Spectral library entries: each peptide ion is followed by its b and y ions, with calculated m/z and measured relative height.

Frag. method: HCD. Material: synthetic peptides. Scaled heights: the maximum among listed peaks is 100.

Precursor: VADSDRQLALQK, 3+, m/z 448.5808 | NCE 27
147.113,5 = y1|171.113,11 = b2|
275.171,4 = y2|388.255,3 = y3|
428.772,3 = y7^2|459.293,3 = y4|
486.285,1 = y8^2|529.801,15 = y9^2|
587.315,75 = y10^2|622.833,100 = y11^2

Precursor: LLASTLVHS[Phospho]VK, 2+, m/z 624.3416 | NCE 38
147.113,34 = y1|227.175,100 = b2|
649.307,17 = y5|950.471,12 = y8|
1021.508,19 = y9

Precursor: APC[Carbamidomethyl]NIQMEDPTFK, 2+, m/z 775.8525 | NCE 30
147.113,8 = y1|169.097,9 = b2|
294.181,18 = y2|329.128,16 = b3|
395.229,4 = y3|443.171,18 = b4|
492.282,100 = y4|556.255,24 = b5|
607.309,12 = y5|684.313,8 = b6|
691.808,4 = y11^2|736.351,15 = y6|
740.334,52 = y12^2|815.354,2 = b7|
867.392,30 = y7|944.396,2 = b8|
995.450,45 = y8|1059.423,26 = b9|
1108.534,19 = y9|1222.577,22 = y10|
1257.524,2 = b11|1382.608,20 = y11

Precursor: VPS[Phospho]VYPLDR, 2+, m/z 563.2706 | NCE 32
175.119,28 = y1|197.128,19 = b2|
250.645,8 = y4^2|290.146,2 = y2|
332.177,9 = y5^2|364.127,12 = b3|
403.230,2 = y3|463.195,2 = b4|
500.283,85 = y4|513.736,100 = y8^2|
626.259,2 = b5|663.346,53 = y5|
762.414,24 = y6|929.413,17 = y7

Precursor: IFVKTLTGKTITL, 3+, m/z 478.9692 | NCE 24
132.102,33 = y1|261.160,39 = b2|
351.731,2 = b6^2|360.228,4 = b3|
367.226,5 = y7^2|402.255,3 = b7^2|
488.323,2 = b4|538.340,17 = y10^2|
545.337,8 = b10^2|575.376,2 = y5|
587.874,100 = y11^2|589.371,5 = b5|
601.879,5 = b11^2|632.398,15 = y6|
652.403,26 = b12^2|661.408,100 = y12^2|
702.455,4 = b6|733.445,12 = y7|
803.503,3 = b7|846.529,2 = y8|
947.577,8 = y9|1089.667,3 = b10

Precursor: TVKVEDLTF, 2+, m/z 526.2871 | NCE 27
166.086,100 = y1|201.123,15 = b2|
267.134,54 = y2|329.218,2 = b3|
336.682,2 = b6^2|380.218,1 = y3|
393.224,4 = b7^2|426.229,2 = y7^2|
428.287,5 = b4|443.748,17 = b8^2|
557.329,12 = b5|672.356,24 = b6|
785.440,57 = b7|851.451,27 = y7|
886.488,34 = b8

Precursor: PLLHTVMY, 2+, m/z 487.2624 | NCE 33
182.081,100 = y1|211.144,8 = b2|
231.147,4 = b4^2|281.671,24 = b5^2|
313.122,21 = y2|324.228,3 = b3|
331.205,11 = b6^2|461.287,15 = b4|
562.335,25 = b5|661.403,18 = b6|
792.444,8 = b7|876.465,3 = y7

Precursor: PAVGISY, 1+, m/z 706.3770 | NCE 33
169.097,73 = b2|182.081,4 = y1|
268.166,36 = b3|269.113,25 = y2|
325.187,100 = b4|382.197,2 = y3|
438.271,22 = b5|439.219,2 = y4|
525.303,8 = b6|538.287,4 = y5

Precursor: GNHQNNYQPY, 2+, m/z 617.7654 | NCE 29
182.081,4 = y1|279.134,100 = y2|
309.131,1 = b3|414.673,4 = b7^2|
437.189,3 = b4|478.702,2 = b8^2|
527.228,1 = b9^2|551.232,3 = b5|
665.275,5 = b6|828.338,14 = b7|
956.397,53 = b8

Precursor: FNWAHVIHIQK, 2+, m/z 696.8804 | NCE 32
147.113,23 = y1|262.119,100 = b2|
275.171,45 = y2|388.255,35 = y3|
437.767,29 = y7^2|448.198,45 = b3|
473.285,10 = y8^2|503.256,50 = b8^2|
519.235,11 = b4|525.314,60 = y4|
559.798,14 = b9^2|566.325,39 = y9^2|
623.346,20 = y10^2|623.828,30 = b10^2|
638.398,48 = y5|656.294,35 = b5|
737.467,44 = y6|755.362,48 = b6|
868.446,42 = b7|874.526,79 = y7|
945.563,59 = y8|1005.505,55 = b8|
1118.589,22 = b9|1131.642,21 = y9|
1245.685,2 = y10|1246.648,5 = b10

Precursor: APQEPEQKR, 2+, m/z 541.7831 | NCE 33
169.097,10 = b2|175.119,15 = y1|
297.156,7 = b3|329.188,6 = y5^2|
426.198,16 = b4|431.272,7 = y3|
457.738,7 = y7^2|506.265,100 = y8^2|
657.368,94 = y5|786.410,48 = y6|
914.469,39 = y7

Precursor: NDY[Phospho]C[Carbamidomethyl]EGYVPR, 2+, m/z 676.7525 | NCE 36
175.119,51 = y1|230.077,22 = b2|
272.172,100 = y2|371.240,32 = y3|
473.107,6 = b3|534.303,8 = y4|
591.325,73 = y5|720.367,45 = y6|
880.398,63 = y7|1123.428,10 = y8

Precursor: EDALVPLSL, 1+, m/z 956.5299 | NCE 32
132.102,2 = y1|219.134,14 = y2|
245.077,8 = b2|316.114,69 = b3|
332.218,8 = y3|429.198,42 = b4|
429.271,100 = y4|528.266,6 = b5|
528.339,7 = y5|625.319,2 = b6